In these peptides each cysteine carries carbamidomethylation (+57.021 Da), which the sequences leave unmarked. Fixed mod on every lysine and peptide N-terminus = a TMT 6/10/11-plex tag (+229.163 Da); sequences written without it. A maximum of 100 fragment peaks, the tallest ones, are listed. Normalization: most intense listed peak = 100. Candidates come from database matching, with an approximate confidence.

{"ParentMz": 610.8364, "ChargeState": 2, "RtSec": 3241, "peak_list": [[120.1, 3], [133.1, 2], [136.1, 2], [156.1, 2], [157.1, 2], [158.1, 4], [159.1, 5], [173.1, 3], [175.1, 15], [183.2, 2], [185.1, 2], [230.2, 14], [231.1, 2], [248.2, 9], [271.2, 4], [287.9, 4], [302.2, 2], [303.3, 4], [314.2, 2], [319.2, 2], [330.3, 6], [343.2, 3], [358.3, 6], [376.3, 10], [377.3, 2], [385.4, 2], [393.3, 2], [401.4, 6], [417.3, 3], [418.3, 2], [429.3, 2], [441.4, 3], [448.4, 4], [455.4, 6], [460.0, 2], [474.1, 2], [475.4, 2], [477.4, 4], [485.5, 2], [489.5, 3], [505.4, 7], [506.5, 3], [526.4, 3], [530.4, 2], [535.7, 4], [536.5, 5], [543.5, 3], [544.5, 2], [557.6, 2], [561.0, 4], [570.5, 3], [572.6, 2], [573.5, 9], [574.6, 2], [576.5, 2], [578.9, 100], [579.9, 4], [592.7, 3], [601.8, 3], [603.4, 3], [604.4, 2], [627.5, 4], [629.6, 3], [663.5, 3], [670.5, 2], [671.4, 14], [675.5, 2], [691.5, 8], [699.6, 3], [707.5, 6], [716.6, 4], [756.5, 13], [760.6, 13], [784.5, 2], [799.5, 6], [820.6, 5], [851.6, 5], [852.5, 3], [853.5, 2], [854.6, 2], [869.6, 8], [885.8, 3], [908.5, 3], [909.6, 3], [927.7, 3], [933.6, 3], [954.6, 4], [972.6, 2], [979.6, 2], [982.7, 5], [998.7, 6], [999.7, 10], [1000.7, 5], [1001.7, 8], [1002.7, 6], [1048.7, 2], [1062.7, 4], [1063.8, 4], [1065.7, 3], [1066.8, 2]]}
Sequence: QM(ox)WEILR
Posterior probability: 0.90
Modified residues: oxidation on M2; Theoretical neutral mass: 1219.6586 Da; Mass error: -0.3 ppm; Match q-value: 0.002; Neutral mass: 1219.658 Da
Fragment assignments:
175.1,y1
691.5,b3
505.4,b2
401.4,y3
358.3,b1
330.3,a1
820.6,b4
477.4,a2
716.6,y5
663.5,a3
933.6,b5
506.5,b2 isotope

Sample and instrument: Derived from Homo sapiens. The digestion used trypsin. MS instrument: Orbitrap Fusion | fragmentation: HCD. Expect fragment mass errors of up to 0.5 m/z.